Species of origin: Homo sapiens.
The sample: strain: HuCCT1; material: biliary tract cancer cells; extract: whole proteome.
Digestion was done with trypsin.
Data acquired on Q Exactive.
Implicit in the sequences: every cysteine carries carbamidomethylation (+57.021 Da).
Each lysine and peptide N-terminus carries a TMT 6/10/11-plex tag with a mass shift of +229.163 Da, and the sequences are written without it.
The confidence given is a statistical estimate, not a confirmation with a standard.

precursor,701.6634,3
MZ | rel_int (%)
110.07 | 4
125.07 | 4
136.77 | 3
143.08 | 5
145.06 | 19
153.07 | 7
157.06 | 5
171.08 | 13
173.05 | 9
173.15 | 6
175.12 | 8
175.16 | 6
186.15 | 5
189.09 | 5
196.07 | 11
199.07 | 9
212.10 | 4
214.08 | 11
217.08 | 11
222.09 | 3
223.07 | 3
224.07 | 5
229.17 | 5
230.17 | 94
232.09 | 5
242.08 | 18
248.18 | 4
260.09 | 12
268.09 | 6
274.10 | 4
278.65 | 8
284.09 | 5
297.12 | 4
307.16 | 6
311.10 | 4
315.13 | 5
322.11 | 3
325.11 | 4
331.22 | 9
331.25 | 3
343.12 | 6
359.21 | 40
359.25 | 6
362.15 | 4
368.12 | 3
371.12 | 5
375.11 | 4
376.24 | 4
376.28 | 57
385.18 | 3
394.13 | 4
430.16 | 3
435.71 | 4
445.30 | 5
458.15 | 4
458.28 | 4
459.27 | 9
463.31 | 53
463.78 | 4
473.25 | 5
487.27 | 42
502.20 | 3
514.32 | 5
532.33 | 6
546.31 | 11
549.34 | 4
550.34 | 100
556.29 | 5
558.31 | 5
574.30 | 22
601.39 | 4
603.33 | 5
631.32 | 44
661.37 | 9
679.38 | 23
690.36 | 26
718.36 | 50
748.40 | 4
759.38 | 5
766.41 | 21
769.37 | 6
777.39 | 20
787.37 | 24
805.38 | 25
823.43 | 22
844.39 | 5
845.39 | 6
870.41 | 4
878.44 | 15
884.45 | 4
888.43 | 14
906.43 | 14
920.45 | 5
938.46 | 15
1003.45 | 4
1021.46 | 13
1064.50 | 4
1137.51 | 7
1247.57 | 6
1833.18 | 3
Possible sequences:
#1 EQSGSSTN[+0.9840]GSN[+0.9840]GSESSK	0.99
Mods: deamidation on N8 and deamidation on N11; Chemical formula: C76[13C]8H137N21[15N]2O39; Calculated mass: 2101.9653 Da; Share of listed intensity explained: 78%; Bonds covered: 15 of 16; Protein match: Transcription factor Sp1 (SP1, P08047); Residues: 122-138; Organism: Homo sapiens; Observed mass: 2101.968 Da
Ions assigned: 376.28 = y1, 463.31 = y2, 550.34 = y3, 679.38 = y4, 766.41 = y5, 823.43 = y6, 938.46 = y7, 359.21 = b1, 487.27 = b2, 574.30 = b3, 631.32 = b4, 718.36 = b5, 805.38 = b6, 906.43 = b7, 1021.46 = b8, 359.25 = y1-NH3, 445.30 = y2-H2O, 532.33 = y3-H2O, 661.37 = y4-H2O, 748.40 = y5-H2O, 920.45 = y7-H2O, 1064.50 = y9-H2O, 556.29 = b3-H2O, 787.37 = b6-H2O, 888.43 = b7-H2O, 1003.45 = b8-H2O, 331.22 = a1, 459.27 = a2, 546.31 = a3, 603.33 = a4, 690.36 = a5, 777.39 = a6, 878.44 = a7, 145.06 = internal-SG, 171.08 = internal-ST-H2O, 173.05 = internal-N[+0.9840]G, 189.09 = internal-ST, 199.07 = internal-TN[+0.9840]-H2O, 214.08 = internal-SGS-H2O, 217.08 = internal-TN[+0.9840], 232.09 = internal-SGS, 242.08 = internal-N[+0.9840]GS-H2O, 260.09 = internal-N[+0.9840]GS, 274.10 = internal-TN[+0.9840]G, 375.11 = internal-N[+0.9840]GSN[+0.9840], 230.17 = intact tag